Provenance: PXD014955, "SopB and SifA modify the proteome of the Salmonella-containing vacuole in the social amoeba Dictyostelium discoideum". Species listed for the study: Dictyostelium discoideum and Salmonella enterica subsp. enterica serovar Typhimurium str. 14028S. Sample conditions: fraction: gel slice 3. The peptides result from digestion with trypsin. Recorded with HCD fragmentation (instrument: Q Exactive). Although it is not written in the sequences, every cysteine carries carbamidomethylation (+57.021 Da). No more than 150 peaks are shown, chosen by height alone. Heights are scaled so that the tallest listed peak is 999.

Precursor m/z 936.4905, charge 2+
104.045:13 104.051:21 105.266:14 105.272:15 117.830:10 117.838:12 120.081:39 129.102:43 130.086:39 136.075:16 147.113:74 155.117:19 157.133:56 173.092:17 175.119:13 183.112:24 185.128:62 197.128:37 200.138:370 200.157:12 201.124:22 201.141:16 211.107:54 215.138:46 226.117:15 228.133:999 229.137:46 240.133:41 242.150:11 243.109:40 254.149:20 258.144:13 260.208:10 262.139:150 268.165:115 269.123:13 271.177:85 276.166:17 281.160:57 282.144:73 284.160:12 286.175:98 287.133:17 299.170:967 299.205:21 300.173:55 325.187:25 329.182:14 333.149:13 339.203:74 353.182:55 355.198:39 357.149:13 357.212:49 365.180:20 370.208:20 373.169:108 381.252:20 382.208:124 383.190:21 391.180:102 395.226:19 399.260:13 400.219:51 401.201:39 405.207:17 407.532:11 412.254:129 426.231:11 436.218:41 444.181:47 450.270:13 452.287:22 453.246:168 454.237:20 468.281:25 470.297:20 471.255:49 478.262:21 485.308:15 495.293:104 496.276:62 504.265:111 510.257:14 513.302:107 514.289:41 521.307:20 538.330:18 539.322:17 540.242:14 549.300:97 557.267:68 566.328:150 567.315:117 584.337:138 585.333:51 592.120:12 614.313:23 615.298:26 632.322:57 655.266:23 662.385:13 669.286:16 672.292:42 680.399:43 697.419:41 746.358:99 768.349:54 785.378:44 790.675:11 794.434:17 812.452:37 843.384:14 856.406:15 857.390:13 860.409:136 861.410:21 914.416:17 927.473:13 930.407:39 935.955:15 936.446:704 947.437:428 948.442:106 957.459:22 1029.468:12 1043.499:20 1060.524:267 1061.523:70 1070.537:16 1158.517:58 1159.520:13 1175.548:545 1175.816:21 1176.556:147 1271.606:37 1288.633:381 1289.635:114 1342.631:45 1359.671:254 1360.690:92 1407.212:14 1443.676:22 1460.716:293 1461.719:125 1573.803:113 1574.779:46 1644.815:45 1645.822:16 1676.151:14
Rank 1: NLALTAIDISNNQIEDK - 0.99
Modifications: none | Chemical formula: C79H134N22O30 | Calculated mass: 1870.9636 Da | Intensity explained: 75% | Protein match: Protein CARMIL (carmil, Q95VZ3) | Location: 268-284 | Neutral mass: 1870.966 Da
Assignments: 228.133 is b(2); 299.170 is b(3); 1175.548 is y(10); 947.437 is y(8); 1288.633 is y(11); 200.138 is a(2); 1460.716 is y(13); 1060.524 is y(9); 1359.671 is y(12); 566.328 is b(6)-H2O; 262.139 is y(2); 1176.556 is y(10)+i; 584.337 is b(6); 860.409 is y(7); 412.254 is b(4); 1461.719 is y(13)+i; 567.315 is b(6)-NH3; 268.165 is internal-ALT-H2O; 1289.635 is y(11)+i; 1573.803 is y(14); 504.265 is y(4); 373.169 is y(3)-H2O; 513.302 is b(5); 948.442 is y(8)+i; 495.293 is b(5)-H2O; 391.180 is y(3); 746.358 is y(6); 286.175 is internal-ALT; 271.177 is a(3); 147.113 is y(1); 282.144 is b(3)-NH3; 1061.523 is y(9)+i; 185.128 is internal-LA; 496.276 is b(5)-NH3; 1158.517 is y(10)-NH3; 632.322 is y(5); 281.160 is b(3)-H2O; 157.133 is internal-LA-CO; 300.173 is b(3)+i; 211.107 is b(2)-NH3; 357.212 is internal-ALTA; 444.181 is internal-SNNQ; 215.138 is internal-LT; 229.137 is b(2)+i; 1342.631 is y(12)-NH3; 129.102 is y(1)-H2O; 680.399 is b(7)-NH3; 697.419 is b(7); 243.109 is internal-NQ; 130.086 is y(1)-NH3; 401.201 is internal-TAID; 930.407 is y(8)-NH3; 812.452 is b(8); 1271.606 is y(11)-NH3; 197.128 is internal-LT-H2O; 615.298 is y(5)-NH3; 183.112 is internal-IS-H2O; 614.313 is y(5)-H2O; 201.124 is internal-IS; 861.410 is y(7)+i; 1043.499 is y(9)-NH3; 395.226 is b(4)-NH3; 173.092 is internal-TA; 794.434 is b(8)-H2O; 201.141 is a(2)+i; 485.308 is a(5); 843.384 is y(7)-NH3; 399.260 is internal-LALT; 357.149 is internal-NNQ; 927.473 is parent-H2O²⁺; 1159.520 is y(10)-NH3+i; 242.150 is internal-QI